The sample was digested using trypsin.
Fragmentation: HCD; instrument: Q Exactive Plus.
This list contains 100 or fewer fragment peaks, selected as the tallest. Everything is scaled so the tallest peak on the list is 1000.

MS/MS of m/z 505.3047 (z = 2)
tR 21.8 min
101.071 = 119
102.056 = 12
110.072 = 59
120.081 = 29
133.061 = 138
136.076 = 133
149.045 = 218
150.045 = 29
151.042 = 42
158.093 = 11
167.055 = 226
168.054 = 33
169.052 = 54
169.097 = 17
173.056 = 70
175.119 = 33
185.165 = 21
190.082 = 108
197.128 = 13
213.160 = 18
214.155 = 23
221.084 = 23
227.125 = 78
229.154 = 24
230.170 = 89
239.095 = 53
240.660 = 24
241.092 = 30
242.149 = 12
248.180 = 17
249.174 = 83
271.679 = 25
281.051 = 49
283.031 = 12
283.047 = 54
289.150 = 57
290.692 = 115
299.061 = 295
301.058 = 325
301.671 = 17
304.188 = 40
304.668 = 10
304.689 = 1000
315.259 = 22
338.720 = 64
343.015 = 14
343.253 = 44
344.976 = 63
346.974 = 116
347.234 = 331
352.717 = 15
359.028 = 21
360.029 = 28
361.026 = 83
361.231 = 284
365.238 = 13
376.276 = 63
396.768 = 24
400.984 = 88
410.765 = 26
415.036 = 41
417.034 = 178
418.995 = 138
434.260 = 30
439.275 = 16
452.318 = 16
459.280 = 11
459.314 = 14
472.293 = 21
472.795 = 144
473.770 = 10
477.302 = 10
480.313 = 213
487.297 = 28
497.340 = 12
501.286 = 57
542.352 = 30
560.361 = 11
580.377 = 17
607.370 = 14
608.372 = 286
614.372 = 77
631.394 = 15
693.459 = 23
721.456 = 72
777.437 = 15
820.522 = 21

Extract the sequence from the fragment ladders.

The neutral mass is 1008.595 Da for the 2+ precursor at m/z 505.3047.

The y series goes from the C-terminus, and its starting value is water plus a proton (19.018):
y1 133.061: +114.043 = N
y2 190.082: +57.021 = G
y3 289.150: +99.068 = V
From: last y ion; to: whole peptide (MH+); difference: 720.45 = a gap (residues unknown)

The b-ion series, read from the N-terminus, with a start of 1.007 (one proton):
b1 343.253: +342.246 = L/I with the terminal +229.16
b2 480.313: +137.060 = H
b3 608.372: +128.059 = Q
b4 721.456: +113.084 = L/I
b5 820.522: +99.066 = V
Remaining mass between the last b ion and MH+ - H2O: 171.07 = a gap that could be G + N

With a calculated mass of 1008.592 Da, (tmt)-IHQIVGN is the matched peptide. Note that the steps do not separate L from I.

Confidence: 98%
Interpreted peaks: immonium Q at 101.071 | immonium H at 110.072 | y1 at 133.061 | y2-NH3 at 173.056 | y2 at 190.082 | cleaved tag at 230.170 | y3 at 289.150 | a1 at 315.259 | b1 at 343.253 | b4-NH3++ at 352.717 | b4++ at 361.231 | b5++ at 410.765 | b6++ at 439.275 | a2 at 452.318 | b2 at 480.313 | a3 at 580.377 | b3 at 608.372 | a4 at 693.459 | b4 at 721.456 | b5 at 820.522